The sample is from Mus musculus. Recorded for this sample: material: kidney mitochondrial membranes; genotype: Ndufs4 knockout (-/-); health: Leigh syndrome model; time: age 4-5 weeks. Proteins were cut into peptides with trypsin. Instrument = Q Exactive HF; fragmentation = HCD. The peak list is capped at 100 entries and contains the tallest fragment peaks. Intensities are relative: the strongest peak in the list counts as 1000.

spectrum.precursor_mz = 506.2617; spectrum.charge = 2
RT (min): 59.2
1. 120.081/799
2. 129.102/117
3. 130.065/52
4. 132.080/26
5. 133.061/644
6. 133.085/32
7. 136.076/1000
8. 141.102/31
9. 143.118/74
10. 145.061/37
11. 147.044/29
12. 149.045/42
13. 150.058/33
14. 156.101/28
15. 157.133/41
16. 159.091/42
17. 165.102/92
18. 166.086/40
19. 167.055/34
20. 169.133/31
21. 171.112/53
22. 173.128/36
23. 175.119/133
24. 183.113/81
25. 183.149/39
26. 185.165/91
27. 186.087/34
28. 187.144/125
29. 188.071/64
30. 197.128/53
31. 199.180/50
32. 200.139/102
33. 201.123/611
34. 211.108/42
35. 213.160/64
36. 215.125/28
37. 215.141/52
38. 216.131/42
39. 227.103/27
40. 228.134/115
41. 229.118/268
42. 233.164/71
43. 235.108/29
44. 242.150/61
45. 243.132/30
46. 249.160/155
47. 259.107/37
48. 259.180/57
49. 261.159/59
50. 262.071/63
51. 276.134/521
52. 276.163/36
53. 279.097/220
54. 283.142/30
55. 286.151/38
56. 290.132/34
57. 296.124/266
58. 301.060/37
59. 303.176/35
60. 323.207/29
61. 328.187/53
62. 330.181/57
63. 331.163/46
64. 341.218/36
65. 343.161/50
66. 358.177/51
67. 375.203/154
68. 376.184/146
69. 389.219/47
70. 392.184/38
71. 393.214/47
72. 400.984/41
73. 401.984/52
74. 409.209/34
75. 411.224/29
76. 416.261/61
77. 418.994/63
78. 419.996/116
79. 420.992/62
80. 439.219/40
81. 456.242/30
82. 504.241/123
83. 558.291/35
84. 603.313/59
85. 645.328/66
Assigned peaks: y1 133.06, y2 296.12, y3 409.21, b2 229.12, b3 376.18, b4 504.24, b5 603.31, y2-NH3 279.10, y3-NH3 392.18, b2-H2O 211.11, b3-H2O 358.18, a2 201.12, internal-VI-CO 185.17, internal-QV-CO 200.14, internal-VI 213.16, internal-QV 228.13, internal-LF-CO 233.16, internal-LF 261.16, internal-FQ 276.13, internal-QVI 341.22, internal-FQV 375.20, internal-LFQ 389.22, immonium F 120.08, immonium Y 136.08
Possible sequences: {"DLFQVIYN": "confident"}
Modified residues: none; Elemental formula: C48H70N10O14; Calculated monoisotopic mass: 1010.5073 Da; Intensity explained: 64%; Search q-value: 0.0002; Measured neutral mass: 1010.509 Da; Peptide ends: one end was not made by the enzyme; Order not fixed by the main ion series: D1-L2